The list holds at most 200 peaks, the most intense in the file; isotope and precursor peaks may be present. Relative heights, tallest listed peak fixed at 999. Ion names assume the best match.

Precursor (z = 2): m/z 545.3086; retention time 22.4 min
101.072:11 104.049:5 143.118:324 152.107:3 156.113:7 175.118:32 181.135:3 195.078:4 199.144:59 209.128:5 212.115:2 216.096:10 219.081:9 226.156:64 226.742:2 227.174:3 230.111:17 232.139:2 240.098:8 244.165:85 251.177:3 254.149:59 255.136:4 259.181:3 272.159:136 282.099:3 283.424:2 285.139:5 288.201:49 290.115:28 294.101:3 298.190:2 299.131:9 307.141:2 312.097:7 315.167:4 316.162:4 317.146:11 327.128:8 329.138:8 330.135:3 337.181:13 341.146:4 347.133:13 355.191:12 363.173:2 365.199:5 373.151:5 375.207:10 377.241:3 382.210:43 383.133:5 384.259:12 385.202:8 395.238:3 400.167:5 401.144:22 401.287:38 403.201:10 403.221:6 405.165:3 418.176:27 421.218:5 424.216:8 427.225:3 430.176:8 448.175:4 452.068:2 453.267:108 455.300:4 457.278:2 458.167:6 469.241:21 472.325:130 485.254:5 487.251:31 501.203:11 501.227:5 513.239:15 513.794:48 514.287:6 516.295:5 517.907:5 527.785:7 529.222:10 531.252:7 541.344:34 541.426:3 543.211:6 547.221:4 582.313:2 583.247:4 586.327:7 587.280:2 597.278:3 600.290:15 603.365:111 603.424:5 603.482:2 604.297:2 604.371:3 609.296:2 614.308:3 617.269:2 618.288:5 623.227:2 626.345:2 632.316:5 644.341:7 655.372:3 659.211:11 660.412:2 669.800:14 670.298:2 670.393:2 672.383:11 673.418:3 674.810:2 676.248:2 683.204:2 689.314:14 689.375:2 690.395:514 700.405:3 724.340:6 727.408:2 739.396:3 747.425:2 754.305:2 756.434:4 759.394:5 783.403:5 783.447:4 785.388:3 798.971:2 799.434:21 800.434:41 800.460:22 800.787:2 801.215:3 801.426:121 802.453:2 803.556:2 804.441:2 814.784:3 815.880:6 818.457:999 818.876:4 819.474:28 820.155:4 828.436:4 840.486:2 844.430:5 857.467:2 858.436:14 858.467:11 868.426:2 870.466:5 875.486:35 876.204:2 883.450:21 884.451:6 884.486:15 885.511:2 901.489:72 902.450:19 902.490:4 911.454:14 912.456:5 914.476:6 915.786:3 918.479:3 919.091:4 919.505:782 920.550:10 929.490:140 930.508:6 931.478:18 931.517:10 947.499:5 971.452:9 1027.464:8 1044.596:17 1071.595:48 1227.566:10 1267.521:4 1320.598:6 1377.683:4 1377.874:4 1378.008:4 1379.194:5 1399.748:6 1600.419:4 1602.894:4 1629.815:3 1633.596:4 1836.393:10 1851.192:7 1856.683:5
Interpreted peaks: y7 818.457; y8 919.505; y6 690.395; a1 143.118; b2 272.159; y4 472.325; y7-NH3 801.426; y5 603.365; a2 244.165; y8-H2O 901.489; b2-H2O 254.149; y2 288.201; b3-H2O 382.210; y7-H2O 800.434; y3 401.287; y1 175.118; b4 487.251; internal-SMA 290.115; internal-QSMA 418.176; b4-H2O 469.241; b5-H2O 600.290; y3-NH3 384.259; internal-TQS 317.146; y6-H2O 672.383; imm. Q 101.072; internal-QS 216.096; internal-SMAI 403.201; internal-SM 219.081; b5 618.288; y4-NH3 455.300; y8-H2O M+1 902.490; b7-NH3 785.388; internal-II 227.174
Call: [Carbamidomethyl]-LTQSMAIIR
Estimated confidence: 80%

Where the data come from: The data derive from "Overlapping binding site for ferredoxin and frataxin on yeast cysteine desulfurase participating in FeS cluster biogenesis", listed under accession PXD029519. Species listed for the study: Escherichia coli and Saccharomyces cerevisiae. Sample details: extract: in-gel trypsin digest. The sample was digested using trypsin. The measurements were made on TripleTOF 5600.